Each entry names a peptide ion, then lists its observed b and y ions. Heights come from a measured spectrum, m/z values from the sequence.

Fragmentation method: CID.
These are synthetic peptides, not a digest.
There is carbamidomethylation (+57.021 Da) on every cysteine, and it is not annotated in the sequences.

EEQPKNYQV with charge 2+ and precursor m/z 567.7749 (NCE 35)
	246.145(8) (y2)
	259.092(6) (b2)
	326.177(1) (y5^2)
	363.674(1) (b6^2)
	374.703(1) (y6^2)
	387.151(18) (b3)
	409.208(3) (y3)
	438.732(12) (y7^2)
	445.206(38) (b7^2)
	484.204(2) (b4)
	503.254(5) (y8^2)
	509.235(89) (b8^2)
	523.251(3) (y4)
	612.299(1) (b5)
	651.346(3) (y5)
	726.342(2) (b6)
	748.399(100) (y6)
	876.457(8) (y7)
	889.405(9) (b7)
	1005.500(1) (y8)
	1017.464(4) (b8)

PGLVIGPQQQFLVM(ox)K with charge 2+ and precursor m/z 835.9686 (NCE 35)
	268.166(12) (b3)
	294.148(4) (y2)
	367.234(25) (b4)
	393.217(6) (y3)
	455.247(1) (y7^2)
	480.318(24) (b5)
	506.301(4) (y4)
	519.276(3) (y8^2)
	537.340(9) (b6)
	567.802(2) (y9^2)
	596.313(3) (y10^2)
	634.392(1) (b7)
	652.855(3) (y11^2)
	653.369(7) (y5)
	702.389(4) (y12^2)
	758.931(1) (y13^2)
	762.451(2) (b8)
	781.428(4) (y6)
	787.442(1) (y14^2)
	890.509(3) (b9)
	909.486(3) (y7)
	1018.568(4) (b10)
	1037.545(1) (y8)
	1134.598(38) (y9)
	1165.636(5) (b11)
	1191.619(100) (y10)
	1278.720(9) (b12)
	1304.703(33) (y11)
	1377.789(12) (b13)
	1403.771(3) (y12)
	1516.856(1) (y13)
	1524.824(2) (b14)
	1573.877(1) (y14)

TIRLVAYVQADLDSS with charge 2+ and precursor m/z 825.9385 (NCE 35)
	308.109(2) (y3)
	371.240(6) (b3)
	409.250(1) (b7^2)
	421.193(4) (y4)
	484.324(8) (b4)
	522.814(4) (b9^2)
	536.220(8) (y5)
	558.332(4) (b10^2)
	583.393(43) (b5)
	607.257(19) (y6)
	615.846(15) (b11^2)
	654.430(38) (b6)
	672.388(9) (b12^2)
	729.901(34) (b13^2)
	735.316(50) (y7)
	773.417(41) (b14^2)
	775.415(2) (y14^2)
	817.493(44) (b7)
	834.384(5) (y8)
	916.561(100) (b8)
	997.447(21) (y9)
	1044.620(49) (b9)
	1068.484(23) (y10)
	1115.657(36) (b10)
	1167.553(2) (y11)
	1230.684(21) (b11)
	1280.637(4) (y12)
	1343.768(18) (b12)
	1436.738(2) (y13)
	1458.795(4) (b13)
	1545.827(1) (b14)